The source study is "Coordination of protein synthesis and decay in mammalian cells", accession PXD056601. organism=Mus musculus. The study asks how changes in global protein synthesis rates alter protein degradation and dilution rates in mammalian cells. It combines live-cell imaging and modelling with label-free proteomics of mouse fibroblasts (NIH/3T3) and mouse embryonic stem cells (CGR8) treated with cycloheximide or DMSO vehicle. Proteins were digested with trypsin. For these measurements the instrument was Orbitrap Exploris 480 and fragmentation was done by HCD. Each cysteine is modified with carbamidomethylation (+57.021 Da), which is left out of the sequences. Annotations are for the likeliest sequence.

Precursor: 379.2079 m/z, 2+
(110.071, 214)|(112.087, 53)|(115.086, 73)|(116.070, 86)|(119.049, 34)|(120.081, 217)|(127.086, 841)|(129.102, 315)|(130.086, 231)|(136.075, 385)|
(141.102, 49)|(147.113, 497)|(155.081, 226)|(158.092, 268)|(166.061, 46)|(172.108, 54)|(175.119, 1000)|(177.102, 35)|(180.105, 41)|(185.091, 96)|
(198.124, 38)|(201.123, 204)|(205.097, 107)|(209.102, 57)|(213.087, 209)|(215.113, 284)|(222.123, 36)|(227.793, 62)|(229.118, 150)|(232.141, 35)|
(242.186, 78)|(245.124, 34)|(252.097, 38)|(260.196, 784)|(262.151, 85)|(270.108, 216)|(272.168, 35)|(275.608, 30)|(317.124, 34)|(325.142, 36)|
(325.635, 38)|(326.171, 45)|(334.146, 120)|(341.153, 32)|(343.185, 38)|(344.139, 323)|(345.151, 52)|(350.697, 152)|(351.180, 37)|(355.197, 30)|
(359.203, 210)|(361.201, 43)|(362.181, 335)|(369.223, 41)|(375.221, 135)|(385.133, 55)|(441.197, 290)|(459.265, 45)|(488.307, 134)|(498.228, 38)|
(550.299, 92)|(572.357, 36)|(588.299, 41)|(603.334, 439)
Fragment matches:
* 147.11 = y(1)
* 260.20 = y(2)
* 375.22 = y(3)
* 488.31 = y(4)
* 603.33 = y(5)
* 350.70 = y(6)++
* 155.08 = b(2)
* 270.11 = b(3)
* 129.10 = y(1)-H2O
* 130.09 = y(1)-NH3
* 242.19 = y(2)-H2O
* 252.10 = b(3)-H2O
* 127.09 = a(2)
* 326.17 = internal PDI
* 441.20 = internal PDID
Proposed peptides:
1. GPDIDIK (almost certain)
Modified residues: none
Molecular formula: C33H56N8O12
Calculated monoisotopic mass: 756.4018 Da
Error: -0.7 ppm
Backbone bonds with an ion: 6 of 6
Source protein: AHNAK nucleoprotein (Ahnak, E9Q616)
Residues: 1349-1355
Protein's organism: Mus musculus
Precursor neutral mass: 756.401 Da
Order not fixed by the main ion series: none